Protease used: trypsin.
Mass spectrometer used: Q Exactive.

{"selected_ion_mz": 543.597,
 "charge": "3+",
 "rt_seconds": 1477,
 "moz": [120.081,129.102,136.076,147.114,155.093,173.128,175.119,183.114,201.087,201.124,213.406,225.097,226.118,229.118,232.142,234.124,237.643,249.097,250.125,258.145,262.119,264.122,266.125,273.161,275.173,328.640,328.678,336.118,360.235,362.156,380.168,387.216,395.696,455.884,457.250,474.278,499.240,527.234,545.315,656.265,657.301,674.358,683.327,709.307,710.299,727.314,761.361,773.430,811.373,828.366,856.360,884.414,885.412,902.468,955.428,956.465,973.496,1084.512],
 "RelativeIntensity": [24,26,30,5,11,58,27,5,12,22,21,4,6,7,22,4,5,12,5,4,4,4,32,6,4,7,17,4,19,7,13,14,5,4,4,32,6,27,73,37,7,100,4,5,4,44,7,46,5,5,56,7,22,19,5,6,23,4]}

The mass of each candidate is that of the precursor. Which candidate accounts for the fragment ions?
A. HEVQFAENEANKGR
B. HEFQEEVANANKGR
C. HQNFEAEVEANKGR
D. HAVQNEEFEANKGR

C

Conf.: secure, 99%
Identified fragments: 674.358 y6 | 545.315 y5 | 856.360 b7 | 773.430 y7 | 727.314 b6 | 474.278 y4 | 266.125 b2 | 175.119 y1 | 527.234 b4 | 120.081 Imm-F | 973.496 y9 | 232.142 y2 | 201.124 int EV-CO | 902.468 y8 | 360.235 y3 | 328.678 y6-H2O++ | 387.216 y7++ | 380.168 b3 | 201.087 int EA | 249.097 b2-NH3 | 328.640 b5++ | 362.156 b3-H2O | 229.118 int EV | 273.161 y5++ | 499.240 a4 | 237.643 y4++ | 709.307 b6-H2O | 955.428 b8 | 828.366 a7 | 234.124 int NF-CO | 457.250 y4-NH3 | 264.122 b4++ | 262.119 int NF